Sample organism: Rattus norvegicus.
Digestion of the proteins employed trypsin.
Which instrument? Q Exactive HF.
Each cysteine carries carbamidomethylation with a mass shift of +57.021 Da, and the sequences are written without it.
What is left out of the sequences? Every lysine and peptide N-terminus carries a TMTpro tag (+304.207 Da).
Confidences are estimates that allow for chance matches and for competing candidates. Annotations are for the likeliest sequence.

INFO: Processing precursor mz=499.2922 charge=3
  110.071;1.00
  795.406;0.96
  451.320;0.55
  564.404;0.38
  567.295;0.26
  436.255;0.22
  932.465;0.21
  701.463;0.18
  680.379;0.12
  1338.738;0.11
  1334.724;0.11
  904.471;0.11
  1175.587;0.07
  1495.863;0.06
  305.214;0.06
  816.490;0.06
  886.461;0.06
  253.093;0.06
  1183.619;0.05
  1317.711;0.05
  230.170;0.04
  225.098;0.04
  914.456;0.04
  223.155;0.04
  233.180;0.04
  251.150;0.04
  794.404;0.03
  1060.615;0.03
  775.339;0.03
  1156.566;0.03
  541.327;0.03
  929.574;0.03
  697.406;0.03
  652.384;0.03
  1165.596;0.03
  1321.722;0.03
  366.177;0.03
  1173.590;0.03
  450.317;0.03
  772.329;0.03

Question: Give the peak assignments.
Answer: 110.07 is H immonium, 795.41 is b4, 451.32 is y1, 564.40 is y2, 567.30 is b2, 436.26 is b1, 932.47 is b5, 701.46 is y3, 680.38 is b3, 904.47 is a5, 1495.86 is parent, 305.21 is whole tag, 816.49 is y4, 253.09 is internal DH, 225.10 is internal DH-CO, 914.46 is b5-H2O, 223.16 is internal HL-CO, 251.15 is internal HL, 1060.62 is y6, 929.57 is y5, 652.38 is a3, 366.18 is internal LDH

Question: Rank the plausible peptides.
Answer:
* MMLDHLK (99%)

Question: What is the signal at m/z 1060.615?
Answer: The ion y6 gives the peak at m/z 1060.615; it corresponds to the last 6 residues (MLDHLK), charge 1+.

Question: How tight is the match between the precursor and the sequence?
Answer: The calculated value is m/z 499.2922, and the resulting error is 0.0 ppm.

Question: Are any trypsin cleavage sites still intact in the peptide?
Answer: No.

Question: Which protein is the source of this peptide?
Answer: Isocitrate dehydrogenase [NAD] subunit gamma 1, mitochondrial (Idh3g, P41565), residues 334 to 340.